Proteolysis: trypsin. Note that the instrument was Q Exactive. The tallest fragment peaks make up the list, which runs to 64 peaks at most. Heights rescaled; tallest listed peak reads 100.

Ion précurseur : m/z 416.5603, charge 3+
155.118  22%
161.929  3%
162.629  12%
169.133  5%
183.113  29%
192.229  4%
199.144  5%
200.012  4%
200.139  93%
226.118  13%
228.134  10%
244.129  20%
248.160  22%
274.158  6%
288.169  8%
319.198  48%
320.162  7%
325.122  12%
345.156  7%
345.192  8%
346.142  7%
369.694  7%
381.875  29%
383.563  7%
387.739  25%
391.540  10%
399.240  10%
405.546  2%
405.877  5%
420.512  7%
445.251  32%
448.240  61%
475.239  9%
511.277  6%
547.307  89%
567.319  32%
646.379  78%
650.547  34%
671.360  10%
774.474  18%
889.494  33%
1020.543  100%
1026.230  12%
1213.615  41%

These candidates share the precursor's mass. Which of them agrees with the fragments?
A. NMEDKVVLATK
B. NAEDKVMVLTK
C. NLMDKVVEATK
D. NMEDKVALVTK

Candidate C: NLMDKVVEATK. b and y ions matched in the spectrum: 3 for A, 2 for B, 13 for C and 2 for D.

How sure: almost certain, 99%
Marked peaks: 199.14: int VV, 200.14: a2, 228.13: b2, 244.13: int DK, 248.16: y2, 274.16: y5(2+), 319.20: y3, 387.74: y7(2+), 445.25: y8(2+), 448.24: y4, 547.31: y5, 567.32: y10(2+), 646.38: y6, 774.47: y7, 889.49: y8, 1020.54: y9